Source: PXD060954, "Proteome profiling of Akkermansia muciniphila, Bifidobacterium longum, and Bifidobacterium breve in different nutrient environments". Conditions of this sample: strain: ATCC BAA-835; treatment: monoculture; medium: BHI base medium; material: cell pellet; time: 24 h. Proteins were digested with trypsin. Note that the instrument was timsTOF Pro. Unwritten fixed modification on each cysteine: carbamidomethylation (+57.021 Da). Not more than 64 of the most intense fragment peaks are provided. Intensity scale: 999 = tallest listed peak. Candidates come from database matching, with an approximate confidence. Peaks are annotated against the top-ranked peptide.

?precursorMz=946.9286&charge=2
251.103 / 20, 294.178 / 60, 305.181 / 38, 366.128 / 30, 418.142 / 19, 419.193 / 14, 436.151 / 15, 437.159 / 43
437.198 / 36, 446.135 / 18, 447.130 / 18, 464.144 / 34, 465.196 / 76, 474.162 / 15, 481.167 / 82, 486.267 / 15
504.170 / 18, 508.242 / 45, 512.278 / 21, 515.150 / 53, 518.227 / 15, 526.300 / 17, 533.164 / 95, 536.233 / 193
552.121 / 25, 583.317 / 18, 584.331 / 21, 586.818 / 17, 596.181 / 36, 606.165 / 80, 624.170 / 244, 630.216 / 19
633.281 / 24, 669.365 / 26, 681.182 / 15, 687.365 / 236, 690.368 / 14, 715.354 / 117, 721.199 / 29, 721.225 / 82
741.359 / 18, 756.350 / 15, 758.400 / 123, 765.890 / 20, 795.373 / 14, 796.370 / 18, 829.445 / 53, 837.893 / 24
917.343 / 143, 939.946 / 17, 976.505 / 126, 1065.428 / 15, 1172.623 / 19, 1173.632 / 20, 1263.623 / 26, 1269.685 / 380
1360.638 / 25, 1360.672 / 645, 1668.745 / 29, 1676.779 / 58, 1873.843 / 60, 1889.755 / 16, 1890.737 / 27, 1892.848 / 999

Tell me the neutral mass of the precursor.
1891.843 Da, from (m/z − 1.00728) × 2.

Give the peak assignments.
305.181 = y3, 687.365 = y7, 758.400 = y8, 829.445 = y9, 976.505 = y10, 1172.623 = y12, 586.818 = y12++, 1269.685 = y13, 715.354 = y14++, 795.373 = y15++, 1676.779 = y16, 464.144 = b4, 624.170 = b5, 721.225 = b6, 917.343 = b8, 446.135 = b4-H2O, 606.165 = b5-H2O, 436.151 = a4, 596.181 = a5, 1892.848 = p, 294.178 = int. PPV, 486.267 = int. PVFAA, 1173.632 = y12 iso1

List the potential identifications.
{"TDSCCPPVFAAPEGVTGK": 0.99}

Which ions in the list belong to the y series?
y3, y7, y8, y9, y10, y12, y13, y14, y15 and y16.

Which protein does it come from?
Uncharacterized protein (Amuc_1086, B2UR27), residues 58 to 75.

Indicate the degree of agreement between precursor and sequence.
Theoretical m/z 946.9295; mass error -0.9 ppm.